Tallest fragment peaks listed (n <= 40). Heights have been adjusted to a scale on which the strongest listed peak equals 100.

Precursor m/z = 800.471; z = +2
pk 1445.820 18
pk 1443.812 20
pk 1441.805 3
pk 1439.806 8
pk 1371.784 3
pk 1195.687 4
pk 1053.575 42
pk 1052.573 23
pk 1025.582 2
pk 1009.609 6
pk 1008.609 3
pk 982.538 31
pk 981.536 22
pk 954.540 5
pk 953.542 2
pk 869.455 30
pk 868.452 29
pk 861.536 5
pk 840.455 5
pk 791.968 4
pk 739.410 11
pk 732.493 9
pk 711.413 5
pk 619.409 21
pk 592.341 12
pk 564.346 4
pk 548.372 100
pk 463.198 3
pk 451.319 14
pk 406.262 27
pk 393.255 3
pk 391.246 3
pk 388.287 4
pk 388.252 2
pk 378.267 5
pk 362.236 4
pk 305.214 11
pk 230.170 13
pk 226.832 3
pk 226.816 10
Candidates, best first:
- (tmtpro)-TWFELAPK(tmtpro), probability 99%
Modified residues: a TMTpro tag on the N-terminus and a TMTpro tag on K8 | Explained intensity: 64% | Backbone bonds with an ion: 7 of 7 | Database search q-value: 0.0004 | Precursor neutral mass: 1598.927 Da | Residues whose order the peaks leave open: none
What each peak is: 548.372 [y2+], 869.455 [b4+ isotope], 868.452 [b4+], 406.262 [b1+], 1052.573 [b6+], 981.536 [b5+], 619.409 [y3+], 451.319 [y1+], 592.341 [b2+], 305.214 [intact tag], 739.410 [b3+], 732.493 [y4+], 711.413 [a3+], 378.267 [a1+], 861.536 [y5+], 840.455 [a4+], 564.346 [a2+], 1008.609 [y6+], 463.198 [WFE internal], 953.542 [a5+]

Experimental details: The protein sample was treated with trypsin for digestion. Instrument for these spectra: Orbitrap Fusion Lumos.